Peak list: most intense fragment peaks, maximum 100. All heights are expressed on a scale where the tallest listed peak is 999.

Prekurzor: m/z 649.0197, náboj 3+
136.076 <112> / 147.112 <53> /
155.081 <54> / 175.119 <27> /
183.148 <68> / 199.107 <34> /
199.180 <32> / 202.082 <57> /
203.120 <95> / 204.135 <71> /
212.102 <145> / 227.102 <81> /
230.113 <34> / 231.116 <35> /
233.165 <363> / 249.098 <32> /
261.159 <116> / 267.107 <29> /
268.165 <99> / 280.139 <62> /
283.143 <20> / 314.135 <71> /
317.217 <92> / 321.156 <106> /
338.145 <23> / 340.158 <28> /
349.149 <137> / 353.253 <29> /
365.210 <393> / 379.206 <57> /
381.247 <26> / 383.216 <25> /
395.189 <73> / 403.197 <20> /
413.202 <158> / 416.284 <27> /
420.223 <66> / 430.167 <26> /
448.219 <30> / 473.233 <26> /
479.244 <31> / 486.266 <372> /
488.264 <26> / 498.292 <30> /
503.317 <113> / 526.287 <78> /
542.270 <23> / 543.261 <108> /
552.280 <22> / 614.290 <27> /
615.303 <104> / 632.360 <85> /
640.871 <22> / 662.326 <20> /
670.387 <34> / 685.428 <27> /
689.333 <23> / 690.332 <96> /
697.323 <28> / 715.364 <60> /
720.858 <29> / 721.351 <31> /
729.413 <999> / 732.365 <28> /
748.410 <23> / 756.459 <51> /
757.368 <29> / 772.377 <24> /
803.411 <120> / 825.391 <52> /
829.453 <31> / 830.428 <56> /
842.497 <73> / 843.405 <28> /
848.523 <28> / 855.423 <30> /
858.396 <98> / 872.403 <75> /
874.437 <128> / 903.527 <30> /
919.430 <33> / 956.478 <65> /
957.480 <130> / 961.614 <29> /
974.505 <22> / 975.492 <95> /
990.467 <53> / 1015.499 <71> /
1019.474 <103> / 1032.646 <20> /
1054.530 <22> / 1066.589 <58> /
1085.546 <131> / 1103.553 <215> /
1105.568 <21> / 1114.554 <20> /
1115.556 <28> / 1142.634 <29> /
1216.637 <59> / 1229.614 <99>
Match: FIYEHLATQIPESVIGK 0.99
Error: +0.8 ppm; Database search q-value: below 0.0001; Organism: Nezara viridula; Observed mass: 1944.037 Da
Interpreted peaks: imm(Y) 136.076; y1+ 147.112; PE-CO internal 199.107; y2+ 204.135; TQ-H2O internal 212.102; PE internal 227.102; TQ internal 230.113; a2+ 233.165; EH-H2O internal 249.098; b2+ 261.159; EH internal 267.107; PES internal 314.135; y3+ 317.217; y7++ 365.210; PESV internal 413.202; y4+ 416.284; b8-H2O++ 479.244; y5+ 503.317; PESVI internal 526.287; b9++ 552.280; y6+ 632.360; a5+ 662.326; b5+ 690.332; y7+ 729.413; b6+ 803.411; y8+ 842.497; b7+ 874.437; b8-H2O+ 957.480; b8+ 975.492; b9-H2O+ 1085.546; b9+ 1103.553; y11+ 1142.634; b10+ 1216.637

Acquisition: The material is from Nezara viridula. Recorded for this sample: material: salivary glands; sex and stage: mature female; extract: soluble protein extract, trypsin digest. The proteins underwent trypsin digestion. These spectra were measured on Q Exactive Plus.